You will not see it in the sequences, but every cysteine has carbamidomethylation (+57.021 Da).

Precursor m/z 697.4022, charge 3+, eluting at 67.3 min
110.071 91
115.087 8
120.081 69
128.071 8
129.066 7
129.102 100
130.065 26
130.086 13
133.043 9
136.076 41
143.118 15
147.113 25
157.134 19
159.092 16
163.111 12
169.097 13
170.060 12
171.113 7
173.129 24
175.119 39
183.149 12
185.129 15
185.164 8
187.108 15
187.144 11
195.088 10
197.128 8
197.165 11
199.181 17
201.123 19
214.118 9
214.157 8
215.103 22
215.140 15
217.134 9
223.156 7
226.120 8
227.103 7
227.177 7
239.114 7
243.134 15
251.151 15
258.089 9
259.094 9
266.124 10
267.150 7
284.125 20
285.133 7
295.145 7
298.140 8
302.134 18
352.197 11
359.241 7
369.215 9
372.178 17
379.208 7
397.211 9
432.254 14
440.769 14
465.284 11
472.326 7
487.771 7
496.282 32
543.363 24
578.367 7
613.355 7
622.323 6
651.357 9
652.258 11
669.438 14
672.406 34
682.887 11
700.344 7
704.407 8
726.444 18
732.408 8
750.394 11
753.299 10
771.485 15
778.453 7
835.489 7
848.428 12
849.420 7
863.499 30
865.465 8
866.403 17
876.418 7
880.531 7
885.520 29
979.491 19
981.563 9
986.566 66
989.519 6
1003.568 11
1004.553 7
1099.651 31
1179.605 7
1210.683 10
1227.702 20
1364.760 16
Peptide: KLEEIIHQITNVEAIIAR (99%)
Mods: none
Formula: C93H160N26O28
Calculated monoisotopic mass: 2089.1895 Da
Backbone bonds with an ion: 12 of 17
From protein: Rab3 GTPase-activating protein catalytic subunit (RAB3GAP1, A0A5F9DRF2)
Residues: 829-846
Protein's organism: Oryctolagus cuniculus
Ions assigned: 110.071 imm. H, 175.119 y1+, 359.241 y3+, 372.178 internal LEE, 379.208 internal IHQ, 432.254 b7++, 472.326 y4+, 487.771 b8-NH3++, 496.282 b8++, 543.363 y5+, 613.355 b5+, 651.357 b11-H2O++, 672.406 y6+, 682.887 y12++, 726.444 b6+, 863.499 b7+, 885.520 y8+, 981.563 y17++, 986.566 y9+, 1099.651 y10+, 1210.683 y11-NH3+, 1227.702 y11+, 1364.760 y12+

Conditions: Origin (species): Oryctolagus cuniculus. Sample details: material: brain-derived extracellular vesicles. Proteins were cut into peptides with trypsin. The mass spectrometer used for acquisition was Orbitrap Exploris 240.